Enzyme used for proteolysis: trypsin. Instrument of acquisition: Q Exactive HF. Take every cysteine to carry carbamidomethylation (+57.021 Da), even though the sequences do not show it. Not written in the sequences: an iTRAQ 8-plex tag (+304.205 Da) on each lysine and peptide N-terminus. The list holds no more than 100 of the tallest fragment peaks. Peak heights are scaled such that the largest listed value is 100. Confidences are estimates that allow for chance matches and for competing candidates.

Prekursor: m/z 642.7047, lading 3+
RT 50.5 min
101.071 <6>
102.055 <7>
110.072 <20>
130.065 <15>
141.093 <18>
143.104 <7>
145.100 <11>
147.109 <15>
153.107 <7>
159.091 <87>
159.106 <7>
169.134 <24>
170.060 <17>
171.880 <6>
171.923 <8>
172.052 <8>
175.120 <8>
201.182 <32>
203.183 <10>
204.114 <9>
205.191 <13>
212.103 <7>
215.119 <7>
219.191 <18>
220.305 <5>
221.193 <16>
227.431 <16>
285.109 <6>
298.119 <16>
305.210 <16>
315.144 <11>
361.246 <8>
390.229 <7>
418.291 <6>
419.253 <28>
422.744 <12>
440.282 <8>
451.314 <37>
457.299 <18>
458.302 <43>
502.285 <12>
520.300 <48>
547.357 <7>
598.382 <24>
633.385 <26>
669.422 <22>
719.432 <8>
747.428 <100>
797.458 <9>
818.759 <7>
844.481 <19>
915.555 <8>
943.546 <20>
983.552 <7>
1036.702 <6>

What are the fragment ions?
y1 +K (451.314); y2 +F (598.382); y3 +A (669.422); y5 +WQ (983.552); b1 +N (419.253); b2 +T (520.300); b3 +L (633.385); b4 +N (747.428); b5 +P (844.481); b6 +V (943.546); b2-H2O (502.285); a4 (719.432); a6 (915.555); internal-NP (212.103); internal-WQ (315.144); immonium Q (101.071); immonium W (159.091); whole tag (305.210)

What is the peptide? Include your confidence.
1) NTLNPVWQAFK [firm]

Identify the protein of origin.
Copine-8 (CPNE8, A0A452G7D8), residues 216 to 226.

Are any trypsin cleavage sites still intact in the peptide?
No site was missed.

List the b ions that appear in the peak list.
b1, b2, b3, b4, b5 and b6.